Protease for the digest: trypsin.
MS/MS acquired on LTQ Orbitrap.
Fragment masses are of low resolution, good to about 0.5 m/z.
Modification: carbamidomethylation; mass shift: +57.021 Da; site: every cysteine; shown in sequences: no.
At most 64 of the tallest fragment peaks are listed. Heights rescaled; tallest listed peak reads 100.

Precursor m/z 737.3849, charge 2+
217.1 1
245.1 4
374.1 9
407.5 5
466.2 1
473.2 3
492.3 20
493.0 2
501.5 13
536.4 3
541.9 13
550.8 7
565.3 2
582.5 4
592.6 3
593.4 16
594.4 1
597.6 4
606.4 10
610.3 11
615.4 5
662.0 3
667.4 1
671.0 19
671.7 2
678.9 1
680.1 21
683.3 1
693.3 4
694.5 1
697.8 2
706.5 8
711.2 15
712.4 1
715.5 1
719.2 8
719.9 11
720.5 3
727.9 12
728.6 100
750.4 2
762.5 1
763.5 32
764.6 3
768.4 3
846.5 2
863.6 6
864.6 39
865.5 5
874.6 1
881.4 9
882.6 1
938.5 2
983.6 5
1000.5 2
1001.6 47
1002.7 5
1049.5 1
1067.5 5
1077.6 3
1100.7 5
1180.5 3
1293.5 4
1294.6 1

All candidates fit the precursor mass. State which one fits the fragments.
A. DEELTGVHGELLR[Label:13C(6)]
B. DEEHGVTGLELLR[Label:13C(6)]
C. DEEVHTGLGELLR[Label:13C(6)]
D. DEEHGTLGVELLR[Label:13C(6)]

(C)
Matching the b and y ions to the spectrum gives 14 for A, 15 for B, 23 for C and 12 for D.

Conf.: firm, 99%
What each peak is:
y3	407.5
y4	536.4
y5	593.4
y6	706.5
y7	763.5
y8	864.6
y9	1001.6
y9++	501.5
y10	1100.7
y10++	550.8
y11++	615.4
y12++	680.1
b2	245.1
b3	374.1
b4	473.2
b5	610.3
b6	711.2
b7	768.4
b8	881.4
b9	938.5
b10	1067.5
b11	1180.5
b12	1293.5
y8-H2O	846.5
y9-H2O	983.6
y9-H2O++	492.3
y10-H2O++	541.9
y11-H2O++	606.4
y12-H2O++	671.0
b6-H2O	693.3
b7-H2O	750.4
b10-H2O	1049.5
a2	217.1
precursor-H2O++	728.6
y5 13C	594.4
b6-H2O 13C	694.5
y7 13C	764.6
y8 13C	865.5
b8 13C	882.6
y9 13C	1002.7
b12 13C	1294.6